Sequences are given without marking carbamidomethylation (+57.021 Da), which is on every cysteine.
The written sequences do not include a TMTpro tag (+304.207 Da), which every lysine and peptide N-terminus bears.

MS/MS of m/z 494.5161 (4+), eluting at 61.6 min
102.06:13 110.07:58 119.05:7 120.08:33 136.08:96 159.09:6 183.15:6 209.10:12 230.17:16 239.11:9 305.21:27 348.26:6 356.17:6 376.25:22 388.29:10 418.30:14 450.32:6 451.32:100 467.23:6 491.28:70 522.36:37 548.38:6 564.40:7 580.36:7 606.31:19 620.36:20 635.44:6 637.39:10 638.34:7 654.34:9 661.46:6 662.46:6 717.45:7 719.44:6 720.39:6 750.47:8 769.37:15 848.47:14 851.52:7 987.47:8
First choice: ADYDFAHTLDAK 0.99
Mods: only the fixed ones | Chemical formula: C77[13C]14H137N17[15N]4O27 | Calculated monoisotopic mass: 1974.0344 Da | Error: +0.5 ppm | Matched intensity: 76% | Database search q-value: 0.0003 | Neutral mass: 1974.035 Da
Peak annotations: 110.07: Imm-H, 120.08: Imm-F, 136.08: Imm-Y, 209.10: internal AH, 239.11: internal HT, 305.21: intact tag, 348.26: a1, 356.17: internal FAH, 376.25: b1, 451.32: y1, 467.23: internal HTLD, 491.28: b2, 522.36: y2, 620.36: y3-NH3, 637.39: y3, 654.34: b3, 750.47: y4, 769.37: b4, 851.52: y5, 987.47: b6

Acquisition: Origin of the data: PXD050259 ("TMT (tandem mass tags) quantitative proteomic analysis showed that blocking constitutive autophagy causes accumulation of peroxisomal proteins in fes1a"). The sample was obtained from Arabidopsis thaliana. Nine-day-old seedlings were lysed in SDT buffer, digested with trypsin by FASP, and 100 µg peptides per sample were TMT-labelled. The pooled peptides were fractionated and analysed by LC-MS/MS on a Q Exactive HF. Conditions of this sample: material: seedlings; medium: MS solid medium. Proteins were digested with trypsin. The instrument in this experiment was Q Exactive HF; ions were fragmented by HCD.